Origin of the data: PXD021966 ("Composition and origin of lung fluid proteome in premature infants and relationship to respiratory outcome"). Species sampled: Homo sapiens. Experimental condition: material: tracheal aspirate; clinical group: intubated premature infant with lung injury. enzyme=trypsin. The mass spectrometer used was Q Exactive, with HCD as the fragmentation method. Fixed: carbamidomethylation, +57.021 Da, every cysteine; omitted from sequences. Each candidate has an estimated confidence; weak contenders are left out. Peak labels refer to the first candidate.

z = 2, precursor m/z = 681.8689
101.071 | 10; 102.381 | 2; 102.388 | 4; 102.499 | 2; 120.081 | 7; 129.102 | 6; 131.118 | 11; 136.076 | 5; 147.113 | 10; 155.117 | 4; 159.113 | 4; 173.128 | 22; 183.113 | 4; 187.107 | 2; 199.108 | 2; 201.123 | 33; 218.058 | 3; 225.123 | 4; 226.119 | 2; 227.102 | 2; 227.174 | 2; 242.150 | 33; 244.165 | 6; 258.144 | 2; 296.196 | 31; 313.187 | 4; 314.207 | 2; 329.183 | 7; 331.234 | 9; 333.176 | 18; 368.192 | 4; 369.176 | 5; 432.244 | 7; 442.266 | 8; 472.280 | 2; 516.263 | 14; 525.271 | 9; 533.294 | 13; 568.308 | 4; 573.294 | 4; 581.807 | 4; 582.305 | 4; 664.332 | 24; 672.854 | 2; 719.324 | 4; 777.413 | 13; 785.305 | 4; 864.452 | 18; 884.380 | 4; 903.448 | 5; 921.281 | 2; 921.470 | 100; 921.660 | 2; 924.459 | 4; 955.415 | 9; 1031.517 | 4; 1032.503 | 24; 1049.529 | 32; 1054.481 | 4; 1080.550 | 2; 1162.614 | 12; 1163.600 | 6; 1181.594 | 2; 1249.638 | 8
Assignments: 147.113 [y1], 333.176 [y3], 432.244 [y4], 533.294 [y5], 664.332 [y6], 777.413 [y7], 864.452 [y8], 921.470 [y9], 1049.529 [y10], 525.271 [y10^2], 1162.614 [y11], 581.807 [y11^2], 1249.638 [y12], 201.123 [b2], 314.207 [b3], 442.266 [b4], 129.102 [y1-18], 258.144 [y2-18], 516.263 [y5-17], 1031.517 [y10-18], 1032.503 [y10-17], 573.294 [y11-17^2], 183.113 [b2-18], 296.196 [b3-18], 568.308 [b6-18], 173.128 [a2], 242.150 [int. LQ], 329.183 [int. SLQ], 101.071 [imm Q], 582.305 [y11^2+i]
Leading candidate: LSLQGSIMTVGEK
Assignment confidence: 99%
Modifications: none
Error: +0.6 ppm
Share of listed intensity explained: 78%
Measured neutral mass: 1361.723 Da
Specificity: one end was not made by the enzyme
Order not fixed by the main ion series: G11-E12